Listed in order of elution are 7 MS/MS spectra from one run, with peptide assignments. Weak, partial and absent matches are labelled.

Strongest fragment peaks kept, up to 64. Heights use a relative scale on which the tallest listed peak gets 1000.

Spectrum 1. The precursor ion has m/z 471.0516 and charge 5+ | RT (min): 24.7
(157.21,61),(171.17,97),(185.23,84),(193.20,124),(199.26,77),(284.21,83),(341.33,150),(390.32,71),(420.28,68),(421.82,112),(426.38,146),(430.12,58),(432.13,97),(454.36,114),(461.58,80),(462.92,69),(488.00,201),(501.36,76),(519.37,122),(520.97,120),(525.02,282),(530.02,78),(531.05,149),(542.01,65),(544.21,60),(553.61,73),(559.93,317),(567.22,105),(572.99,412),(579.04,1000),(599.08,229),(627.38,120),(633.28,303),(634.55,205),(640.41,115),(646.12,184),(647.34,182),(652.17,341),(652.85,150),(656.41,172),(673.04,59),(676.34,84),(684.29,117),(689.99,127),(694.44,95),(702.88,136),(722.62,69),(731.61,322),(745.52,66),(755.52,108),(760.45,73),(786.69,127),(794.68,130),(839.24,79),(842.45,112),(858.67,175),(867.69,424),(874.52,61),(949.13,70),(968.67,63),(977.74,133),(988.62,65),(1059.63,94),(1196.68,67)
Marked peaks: {"y4": 390.32, "y5 +E": 519.37, "y7 +LK": 760.45, "y8 +N": 874.52, "y9 +N": 988.62, "y10 +A": 1059.63, "y11 +H": 1196.68, "y11++": 599.08, "y12++ +A": 634.55, "y13++ +H": 702.88, "y14++ +G": 731.61, "y14+++": 488.00, "y16++ +SQ": 839.24, "y16+++": 559.93, "y17++ +G": 867.69, "y17+++": 579.04, "y18++ +Y": 949.13, "y18+++": 633.28, "y19++ +G": 977.74, "y19+++": 652.17, "y20+++ +I": 689.99, "b2 +VA": 171.17, "b3 +I": 284.21, "b5 +IG": 454.36, "y5-H2O": 501.36, "y17-H2O++": 858.67, "y19-H2O++": 968.67, "b7-H2O": 656.41, "b14-H2O++": 673.04, "a5": 426.38}
Assignment: VAIIGYGSQGHAHANNLKESGVK at M+1
Est. probability: 99%
Mods: none
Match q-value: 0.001
Neutral mass: 2350.222 Da (M+1 peak)

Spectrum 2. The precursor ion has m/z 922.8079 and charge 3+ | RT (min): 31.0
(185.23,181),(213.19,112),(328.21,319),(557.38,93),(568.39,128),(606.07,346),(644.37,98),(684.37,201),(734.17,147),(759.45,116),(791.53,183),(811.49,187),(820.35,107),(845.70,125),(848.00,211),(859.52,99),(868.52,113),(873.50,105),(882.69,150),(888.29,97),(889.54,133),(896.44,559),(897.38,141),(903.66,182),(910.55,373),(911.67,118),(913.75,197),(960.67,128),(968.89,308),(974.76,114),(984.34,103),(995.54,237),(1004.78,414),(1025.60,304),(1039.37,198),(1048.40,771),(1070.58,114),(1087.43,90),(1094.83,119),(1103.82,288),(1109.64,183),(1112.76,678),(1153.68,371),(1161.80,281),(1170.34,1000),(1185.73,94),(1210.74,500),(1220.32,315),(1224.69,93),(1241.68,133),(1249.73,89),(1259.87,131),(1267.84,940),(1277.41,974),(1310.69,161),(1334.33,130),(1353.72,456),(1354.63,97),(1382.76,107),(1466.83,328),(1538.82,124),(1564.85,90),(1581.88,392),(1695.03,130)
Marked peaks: {"y4": 568.39, "y6 +NE": 811.49, "y7 +V": 910.55, "y8 +D": 1025.60, "y9 +K": 1153.68, "y11 +SI": 1353.72, "y12 +L": 1466.83, "y12++": 734.17, "y13 +D": 1581.88, "y13++": 791.53, "y14 +I": 1695.03, "y14++": 848.00, "y16++ +NQ": 968.89, "y17++ +A": 1004.78, "y18++ +S": 1048.40, "y19++ +E": 1112.76, "y20++ +D": 1170.34, "y22++ +DV": 1277.41, "y23+++ +L": 889.54, "b2 +VL": 213.19, "b3 +D": 328.21, "y10-NH3": 1249.73, "y13-NH3": 1564.85, "y17-H2O++": 995.54, "y19-H2O++": 1103.82, "y21-H2O++": 1210.74, "a2": 185.23, "y7 isotope": 911.67, "y11 isotope": 1354.63}
Assignment: VLDVDESANQIDLSIKDVNEHQRK at M+1
Est. probability: 99%
Mods: none
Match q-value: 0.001
Neutral mass: 2765.402 Da (M+1 peak)

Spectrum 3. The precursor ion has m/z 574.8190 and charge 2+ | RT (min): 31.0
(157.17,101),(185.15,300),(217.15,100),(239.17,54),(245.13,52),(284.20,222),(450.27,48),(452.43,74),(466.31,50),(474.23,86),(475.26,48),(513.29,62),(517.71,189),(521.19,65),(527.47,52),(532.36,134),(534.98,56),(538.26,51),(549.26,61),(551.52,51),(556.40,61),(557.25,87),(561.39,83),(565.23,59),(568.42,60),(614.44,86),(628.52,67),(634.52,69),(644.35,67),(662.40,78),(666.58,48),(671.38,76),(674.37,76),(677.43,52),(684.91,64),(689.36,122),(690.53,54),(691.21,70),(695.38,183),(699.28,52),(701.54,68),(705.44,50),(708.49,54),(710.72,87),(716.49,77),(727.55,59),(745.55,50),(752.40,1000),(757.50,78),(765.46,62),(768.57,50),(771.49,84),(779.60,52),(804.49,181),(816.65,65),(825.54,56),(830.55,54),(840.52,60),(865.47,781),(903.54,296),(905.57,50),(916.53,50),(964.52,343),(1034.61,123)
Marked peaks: {"y4": 475.26, "y5 +G": 532.36, "y6 +Y": 695.38, "y7 +G": 752.40, "y8 +I": 865.47, "y9 +V": 964.52, "b2 +AL": 185.15, "b3 +V": 284.20, "b7": 674.37, "y6-H2O": 677.43, "a2": 157.17}
Assignment: ALVIGYGD[+57.0215]VGK
Est. probability: 65%
Alternative assignments: something unlisted, 35%
Neutral mass: 1147.623 Da

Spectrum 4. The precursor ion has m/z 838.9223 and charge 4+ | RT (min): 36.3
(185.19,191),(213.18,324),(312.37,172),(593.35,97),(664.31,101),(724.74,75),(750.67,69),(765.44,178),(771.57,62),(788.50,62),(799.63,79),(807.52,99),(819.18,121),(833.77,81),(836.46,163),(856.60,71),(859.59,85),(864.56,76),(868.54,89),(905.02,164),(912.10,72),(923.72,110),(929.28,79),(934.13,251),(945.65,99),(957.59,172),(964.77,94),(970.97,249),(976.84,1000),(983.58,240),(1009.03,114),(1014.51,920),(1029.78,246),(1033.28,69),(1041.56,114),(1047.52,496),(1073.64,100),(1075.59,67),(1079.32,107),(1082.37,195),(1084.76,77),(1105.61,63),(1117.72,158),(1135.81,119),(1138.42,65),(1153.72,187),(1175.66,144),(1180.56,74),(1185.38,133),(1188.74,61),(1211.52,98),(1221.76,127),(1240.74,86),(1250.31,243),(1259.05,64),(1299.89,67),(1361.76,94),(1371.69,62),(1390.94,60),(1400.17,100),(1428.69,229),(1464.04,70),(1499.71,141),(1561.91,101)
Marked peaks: {"y5": 593.35, "y6 +A": 664.31, "y7 +T": 765.44, "y8 +A": 836.46, "y9 +F": 983.58, "y11 +EV": 1211.52, "y12 +C[+57.0215]": 1371.69, "y13 +G": 1428.69, "y14 +A": 1499.71, "y14++": 750.67, "y15++ +H": 819.18, "y17++ +AD": 912.10, "y20++ +VQI": 1082.37, "y21++ +A": 1117.72, "y23++ +HA": 1221.76, "y24++ +G": 1250.31, "y25++ +V": 1299.89, "y27+++ +GG": 905.02, "y28++ +S": 1400.17, "y28+++": 934.13, "y29+++ +A": 957.59, "y30++ +G": 1464.04, "y30+++": 976.84, "y31+++ +L": 1014.51, "b2 +VL": 213.18, "b3 +V": 312.37, "b24++": 1135.81, "b25++ +V": 1185.38, "a2": 185.19, "y32+++ or b12": 1047.52}
Assignment: VLVLGASGGVGHAAVQIADHAGC[+57.0215]EVFATASTEEK at M+1
Est. probability: 99%
Mods: carbamidomethylation on C23
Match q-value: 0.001
Neutral mass: 3351.660 Da (M+1 peak)

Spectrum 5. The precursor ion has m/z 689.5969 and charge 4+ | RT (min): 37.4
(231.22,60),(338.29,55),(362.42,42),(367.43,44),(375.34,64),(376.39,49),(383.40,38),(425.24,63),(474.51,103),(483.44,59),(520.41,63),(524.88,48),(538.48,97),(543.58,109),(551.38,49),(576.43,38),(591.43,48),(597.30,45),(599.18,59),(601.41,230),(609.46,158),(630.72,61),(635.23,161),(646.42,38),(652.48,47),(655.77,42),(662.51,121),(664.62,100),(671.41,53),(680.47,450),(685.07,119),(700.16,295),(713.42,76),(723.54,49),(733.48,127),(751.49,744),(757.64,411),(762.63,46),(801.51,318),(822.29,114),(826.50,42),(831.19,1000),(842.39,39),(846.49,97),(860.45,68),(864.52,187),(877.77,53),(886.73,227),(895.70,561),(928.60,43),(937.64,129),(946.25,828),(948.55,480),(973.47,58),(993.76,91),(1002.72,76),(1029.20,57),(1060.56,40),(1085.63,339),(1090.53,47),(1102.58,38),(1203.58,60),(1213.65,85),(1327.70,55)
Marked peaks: {"y3 +SLR": 375.34, "y5 +PE": 601.41, "y7 +IS": 801.51, "y8 +F": 948.55, "y9 +H": 1085.63, "y9++": 543.58, "y10 +Q": 1213.65, "y13++ +DAN[+0.9840]": 757.64, "y14++ +F": 831.19, "y16++ +TE": 946.25, "y24++": 1327.70, "b3 +TVH": 338.29, "b4 +S": 425.24, "b5 +L": 538.48, "b6 +A": 609.46, "b7 +A": 680.47, "b8 +A": 751.49, "b9 +L": 864.52, "b10++ +T": 483.44, "y6-NH3": 671.41, "b5-H2O": 520.41, "b6-H2O": 591.43, "b7-H2O": 662.51, "b8-H2O": 733.48, "b9-H2O or y23-H2O+++": 846.49, "b17-H2O++ or y15++": 895.70, "a10 or y16-H2O++": 937.64}
Assignment: TVHSLAAALTEFDAN[+0.9840]QHFISPESLR
Est. probability: 80%
Alternative assignments: TVHSLAAALTEFDANQ[+0.9840]HFISPESLR, 10%
The site of the modification is ambiguous.
Neutral mass: 2754.358 Da

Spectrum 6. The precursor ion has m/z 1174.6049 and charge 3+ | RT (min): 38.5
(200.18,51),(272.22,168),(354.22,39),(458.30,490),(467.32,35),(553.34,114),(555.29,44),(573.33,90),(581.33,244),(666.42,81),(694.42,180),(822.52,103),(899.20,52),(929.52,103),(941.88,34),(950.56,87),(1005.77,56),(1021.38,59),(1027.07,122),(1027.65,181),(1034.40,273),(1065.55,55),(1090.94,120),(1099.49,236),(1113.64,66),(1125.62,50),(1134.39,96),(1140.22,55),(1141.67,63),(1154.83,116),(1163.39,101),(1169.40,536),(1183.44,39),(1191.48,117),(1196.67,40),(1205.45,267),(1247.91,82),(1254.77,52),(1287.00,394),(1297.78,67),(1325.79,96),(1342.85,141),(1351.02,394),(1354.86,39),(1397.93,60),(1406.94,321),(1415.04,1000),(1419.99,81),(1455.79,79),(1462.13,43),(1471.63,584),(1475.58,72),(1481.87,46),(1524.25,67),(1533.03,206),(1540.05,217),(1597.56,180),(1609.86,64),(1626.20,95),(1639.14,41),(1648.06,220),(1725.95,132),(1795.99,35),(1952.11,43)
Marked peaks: {"y2 +PR": 272.22, "y4 +GE": 458.30, "y5 +N[+0.9840]": 573.33, "y9": 929.52, "y11 +IV": 1141.67, "y12 +L": 1254.77, "y13 +A": 1325.79, "y15 +GV": 1481.87, "y17 +PF": 1725.95, "y18++ +R": 941.88, "y20++ +GA": 1005.77, "y21++ +G": 1034.40, "y22++ +I": 1090.94, "y23++ +Q": 1154.83, "y24++ +T": 1205.45, "y25++ +Y": 1287.00, "y26++ +Q": 1351.02, "y27++ +Q": 1415.04, "y28++ +I": 1471.63, "y29++ +H": 1540.05, "y29+++": 1027.07, "y30++ +D": 1597.56, "y30+++": 1065.55, "y31++ +T": 1648.06, "b5": 581.33, "b6 +I": 694.42, "b7 +Q": 822.52, "b8 +Q": 950.56, "b9 +Y": 1113.64, "b12 +TQI": 1455.79, "b16++": 899.20, "b21++": 1134.39, "b22++ +L": 1191.48, "b23++ +I": 1247.91, "b28++": 1475.58, "b29++ +N[+0.9840]": 1533.03, "b31++ +GE": 1626.20, "y5-H2O": 555.29, "y31-H2O++": 1639.14, "b21-H2O++": 1125.62, "a2": 200.18, "a5": 553.34, "a6": 666.42}
Assignment: NITDHIQQYTQIGGARPFGVALIVGGIEN[+0.9840]GEPR
Est. probability: 98%
Mods: deamidation on N29
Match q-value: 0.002
Neutral mass: 3520.793 Da

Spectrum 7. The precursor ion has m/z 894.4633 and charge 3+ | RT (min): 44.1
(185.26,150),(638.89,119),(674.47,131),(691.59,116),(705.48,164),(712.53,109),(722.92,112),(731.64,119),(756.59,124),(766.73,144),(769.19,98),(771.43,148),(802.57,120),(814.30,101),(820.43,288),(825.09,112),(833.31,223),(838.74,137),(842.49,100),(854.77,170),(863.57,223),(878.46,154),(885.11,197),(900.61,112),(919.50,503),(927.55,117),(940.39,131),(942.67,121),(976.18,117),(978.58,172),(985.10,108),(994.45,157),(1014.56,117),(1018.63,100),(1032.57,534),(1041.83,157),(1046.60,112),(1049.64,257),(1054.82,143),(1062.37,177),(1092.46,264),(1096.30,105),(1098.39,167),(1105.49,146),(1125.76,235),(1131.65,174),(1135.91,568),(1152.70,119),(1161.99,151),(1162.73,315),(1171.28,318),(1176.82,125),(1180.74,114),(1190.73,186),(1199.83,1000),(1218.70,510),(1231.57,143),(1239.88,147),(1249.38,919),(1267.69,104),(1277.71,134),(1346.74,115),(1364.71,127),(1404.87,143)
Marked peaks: {"y5": 705.48, "y6 +D": 820.43, "y7 +V": 919.50, "y8 +L": 1032.57, "y9 +V": 1131.65, "y10 +S": 1218.70, "y12 +SV": 1404.87, "y17++": 985.10, "y18++ +L": 1041.83, "y20++ +ST": 1135.91, "y21++ +A": 1171.28, "y22++ +G": 1199.83, "y23++ +V": 1249.38, "y23+++": 833.31, "b2 +AI": 185.26, "b10": 978.58, "b11 +A": 1049.64, "b12 +L": 1162.73, "b13 +D": 1277.71, "b14 +S": 1364.71, "y8-H2O": 1014.56, "y17-H2O++": 976.18, "b14-H2O": 1346.74}
Assignment: AIVGASTLQDALDSVSVLVDEC[+57.0215]KIR and a sodium ion in place of a proton (+21.982 Da), position not fixed by the fragments
Est. probability: 90%
Neutral mass: 2680.368 Da

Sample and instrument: Sample conditions: run type: fraction series; organism: Candidatus Nanohaloarchaeum antarcticus with Halorubrum lacusprofundi (enrichment co-culture); material: cells (whole cell protein extract); extract: SDS-PAGE gel slice, in-gel trypsin digest; fraction: gel slice below 52 kDa. The protease here was trypsin. The peptides were measured on Orbitrap Fusion Lumos. Fragment tolerance: 0.5 m/z.